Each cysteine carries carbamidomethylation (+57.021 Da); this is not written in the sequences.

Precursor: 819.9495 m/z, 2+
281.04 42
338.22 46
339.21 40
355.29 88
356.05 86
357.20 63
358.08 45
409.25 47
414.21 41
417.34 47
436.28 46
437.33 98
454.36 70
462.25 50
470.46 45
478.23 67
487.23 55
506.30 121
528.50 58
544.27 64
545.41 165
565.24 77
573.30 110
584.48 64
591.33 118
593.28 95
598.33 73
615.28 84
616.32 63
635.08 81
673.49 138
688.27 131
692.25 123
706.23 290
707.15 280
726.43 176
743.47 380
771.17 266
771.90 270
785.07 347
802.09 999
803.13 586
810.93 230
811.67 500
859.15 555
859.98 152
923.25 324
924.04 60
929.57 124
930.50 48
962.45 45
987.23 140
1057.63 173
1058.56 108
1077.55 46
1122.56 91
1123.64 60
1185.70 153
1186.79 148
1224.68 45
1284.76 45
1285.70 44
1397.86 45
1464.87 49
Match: QLLVQQQQQQQ(+0.98)LR
How sure: 80%
Other contenders: QLLVQQQQQQ(+0.98)QLR - 10%
From protein: SWI/SNF chromatin-remodeling complex subunit SNF5 (SNF5, P18480)
Position in protein: 188-200
Organism: Saccharomyces cerevisiae
Observed mass: 1637.884 Da
Peak labels, taking the likeliest candidate:
- y3, 417.34
- y4, 545.41
- y5, 673.49
- y7, 929.57
- y8, 1057.63
- y9, 1185.70
- y9 2+, 593.28
- y10, 1284.76
- y11, 1397.86
- b3, 355.29
- b4, 454.36
- b12, 1464.87
- y4-NH3, 528.50
- b3-NH3, 338.22
- b4-H2O, 436.28
- b4-NH3, 437.33
- precursor-H2O 2+, 810.93
- y7 M+1, 930.50
- y8 M+1, 1058.56
- y10 M+1, 1285.70

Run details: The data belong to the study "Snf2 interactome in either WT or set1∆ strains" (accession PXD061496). Biological source: Saccharomyces cerevisiae. Sample details: material: Snf2-GFP affinity purification; extract: GFP nanobody pull-down, in-gel trypsin digest. Digestion protease: trypsin. What were the spectra measured on? Orbitrap Fusion. Fragment masses are of low resolution, good to about 0.5 m/z.